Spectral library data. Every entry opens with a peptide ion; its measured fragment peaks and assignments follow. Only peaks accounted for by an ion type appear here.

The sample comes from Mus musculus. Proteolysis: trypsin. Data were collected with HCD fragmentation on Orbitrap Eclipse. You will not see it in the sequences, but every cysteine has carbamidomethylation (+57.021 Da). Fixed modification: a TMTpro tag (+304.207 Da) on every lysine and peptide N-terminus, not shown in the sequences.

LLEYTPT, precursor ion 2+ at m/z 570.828
136.076 22 imm Y
199.108 8 y2-H2O
217.118 100 y2
237.124 1 int YT-CO
265.118 2 int YT
305.215 9 cleaved tag
318.166 4 y3
390.304 11 a1
418.299 40 b1
463.219 1 y4-H2O
503.388 2 a2
531.383 29 b2
632.430 9 a3
660.425 88 b3
795.494 16 a4
823.488 46 b4
896.541 8 a5
906.525 8 b5-H2O
924.536 18 b5
Confidence: fairly confident, 85%
Not ruled out: IIEYTPT (doubtful, 5%)